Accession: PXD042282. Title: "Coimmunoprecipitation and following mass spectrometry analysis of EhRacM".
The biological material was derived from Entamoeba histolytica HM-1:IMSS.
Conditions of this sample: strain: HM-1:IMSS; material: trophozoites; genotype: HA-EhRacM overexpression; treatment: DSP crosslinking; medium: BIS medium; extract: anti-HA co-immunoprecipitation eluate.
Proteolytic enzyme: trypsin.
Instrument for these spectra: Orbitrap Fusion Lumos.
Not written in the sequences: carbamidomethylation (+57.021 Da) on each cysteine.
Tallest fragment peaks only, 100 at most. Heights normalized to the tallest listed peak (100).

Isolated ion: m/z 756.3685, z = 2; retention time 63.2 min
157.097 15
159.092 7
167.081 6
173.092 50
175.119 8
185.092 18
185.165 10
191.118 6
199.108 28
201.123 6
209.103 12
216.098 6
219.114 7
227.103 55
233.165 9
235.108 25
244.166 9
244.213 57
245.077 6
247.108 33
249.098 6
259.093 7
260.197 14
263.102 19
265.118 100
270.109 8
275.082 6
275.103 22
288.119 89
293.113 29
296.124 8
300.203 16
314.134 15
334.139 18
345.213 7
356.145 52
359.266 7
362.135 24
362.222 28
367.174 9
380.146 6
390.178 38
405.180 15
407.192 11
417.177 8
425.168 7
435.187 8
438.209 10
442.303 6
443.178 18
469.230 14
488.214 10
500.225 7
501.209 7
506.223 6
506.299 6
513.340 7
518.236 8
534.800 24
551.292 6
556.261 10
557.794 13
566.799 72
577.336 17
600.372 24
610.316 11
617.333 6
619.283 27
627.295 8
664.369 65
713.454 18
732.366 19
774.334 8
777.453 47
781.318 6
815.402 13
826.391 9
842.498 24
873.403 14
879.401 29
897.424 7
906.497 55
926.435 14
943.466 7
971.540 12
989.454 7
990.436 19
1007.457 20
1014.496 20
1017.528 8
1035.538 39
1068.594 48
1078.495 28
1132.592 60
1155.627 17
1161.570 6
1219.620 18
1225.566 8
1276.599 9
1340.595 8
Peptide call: EYSPEEISAM[Oxidation]VIK (high, 99%)
Mods: oxidation on M10
Calculated monoisotopic mass: 1510.7225 Da
Cleavages seen: 10 of 12
Protein match: Endoplasmic reticulum chaperone BIP (EHI_199590, C4M770)
Residues: 138-150
Precursor neutral mass: 1510.722 Da
Order not fixed by the main ion series: E1-Y2, I12-K13
Ions assigned: 260.20 (y2), 265.12 (a2), 275.10 (b2-H2O), 293.11 (b2), 296.12 (int(SPE-H2O)), 314.13 (int(SPE)), 356.15 (int(PEE)), 359.27 (y3), 362.14 (b3-H2O), 380.15 (b3), 405.18 (int(SAM[Oxidation]V)), 442.30 (y4-CH4SO), 443.18 (int(SPEE)), 469.23 (int(PEEI)), 506.30 (y4), 513.34 (y5-CH4SO), 534.80 (y10-CH4SO(2+)), 556.26 (int(PEEIS)), 557.79 (y10-H2O(2+)), 566.80 (y10(2+)), 577.34 (y5), 600.37 (y6-CH4SO), 610.32 (y11(2+)), 627.30 (int(PEEISA)), 664.37 (y6), 713.45 (y7-CH4SO), 777.45 (y7), 842.50 (y8-CH4SO), 906.50 (y8), 971.54 (y9-CH4SO), 1017.53 (y9-H2O), 1035.54 (y9), 1068.59 (y10-CH4SO), 1132.59 (y10), 1155.63 (y11-CH4SO), 1219.62 (y11)